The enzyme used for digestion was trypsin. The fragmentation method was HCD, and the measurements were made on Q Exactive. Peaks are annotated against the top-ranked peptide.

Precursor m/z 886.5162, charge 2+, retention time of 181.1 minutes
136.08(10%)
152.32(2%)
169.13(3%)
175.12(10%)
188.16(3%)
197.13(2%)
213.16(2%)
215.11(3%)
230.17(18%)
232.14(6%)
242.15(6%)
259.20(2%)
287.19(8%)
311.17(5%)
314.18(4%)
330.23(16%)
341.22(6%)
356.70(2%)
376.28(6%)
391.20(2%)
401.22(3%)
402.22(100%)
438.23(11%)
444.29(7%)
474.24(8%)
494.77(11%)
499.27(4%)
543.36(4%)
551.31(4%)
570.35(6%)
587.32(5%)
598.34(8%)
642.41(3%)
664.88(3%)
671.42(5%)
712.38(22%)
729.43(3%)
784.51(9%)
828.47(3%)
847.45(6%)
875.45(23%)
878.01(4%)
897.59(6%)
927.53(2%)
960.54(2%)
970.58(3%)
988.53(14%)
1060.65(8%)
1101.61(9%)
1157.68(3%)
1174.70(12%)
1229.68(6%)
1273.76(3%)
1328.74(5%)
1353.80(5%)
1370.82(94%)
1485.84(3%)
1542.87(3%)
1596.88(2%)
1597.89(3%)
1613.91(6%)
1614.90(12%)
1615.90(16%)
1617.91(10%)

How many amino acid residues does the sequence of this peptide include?
14 residues in total.

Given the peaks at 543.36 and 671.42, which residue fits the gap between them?
Difference 128.06, in line with glutamine (Q) (residue mass 128.06).

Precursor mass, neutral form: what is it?
Multiplying (m/z − 1.00728) by 2 gives a neutral mass of 1771.018 Da.

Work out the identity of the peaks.
175.12 → y1 +R
232.14 → y2 +G
444.29 → y4 +LV
543.36 → y5 +V
671.42 → y6 +Q
784.51 → y7 +L
897.59 → y8 +I
1060.65 → y9 +Y
1174.70 → y10 +N
1273.76 → y11 +V
1370.82 → y12 +P
1485.84 → y13 +D
287.19 → b1 +(tmt)-G
402.22 → b2 +D
499.27 → b3 +P
598.34 → b4 +V
712.38 → b5 +N
875.45 → b6 +Y
988.53 → b7 +I
1101.61 → b8 +L
1229.68 → b9 +Q
1328.74 → b10 +V
215.11 → y2-17
314.18 → y3-17
1157.68 → y10-17
1353.80 → y12-17
259.20 → a1
570.35 → a4
847.45 → a6
960.54 → a7
878.01 → parent-17^2+
169.13 → internal PV-28
197.13 → internal PV
213.16 → internal VL
242.15 → internal LQ
311.17 → internal PVN
341.22 → internal LQV
391.20 → internal NYI
474.24 → internal PVNY
587.32 → internal PVNYI
136.08 → imm Y
230.17 → cleaved tag

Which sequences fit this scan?
  (tmt)-GDPVNYILQVLVGR: 0.99